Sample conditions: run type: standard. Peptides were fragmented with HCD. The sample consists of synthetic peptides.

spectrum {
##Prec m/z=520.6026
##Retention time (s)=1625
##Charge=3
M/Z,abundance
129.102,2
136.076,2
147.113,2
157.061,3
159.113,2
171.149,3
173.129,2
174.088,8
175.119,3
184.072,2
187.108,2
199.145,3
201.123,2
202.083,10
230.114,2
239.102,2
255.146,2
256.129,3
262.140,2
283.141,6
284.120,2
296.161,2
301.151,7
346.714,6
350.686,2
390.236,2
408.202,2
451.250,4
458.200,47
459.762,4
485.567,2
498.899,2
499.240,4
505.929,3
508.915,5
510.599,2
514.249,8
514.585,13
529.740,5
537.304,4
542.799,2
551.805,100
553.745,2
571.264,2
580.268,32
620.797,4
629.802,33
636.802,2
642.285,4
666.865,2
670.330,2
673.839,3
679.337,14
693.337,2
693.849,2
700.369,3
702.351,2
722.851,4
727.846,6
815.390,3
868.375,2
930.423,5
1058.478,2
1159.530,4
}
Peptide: GREDPSPETFRLR
Reliability: 0.99
Modifications: none
Calculated monoisotopic mass: 1558.7852 Da
Share of listed intensity explained: 42%
Bond coverage: 6 of 12
Order not fixed by the main ion series: G1-R2, E3-D4, P5-S6, P7-E8, T9-R11
Assigned peaks: 175.119 (y1), 346.714 (y5 2+), 451.250 (y7-NH3 2+), 458.200 (b4), 459.762 (y7 2+), 542.799 (y9-H2O 2+), 551.805 (y9 2+), 636.802 (b11 2+), 642.285 (b6), 673.839 (y11 2+), 868.375 (b8)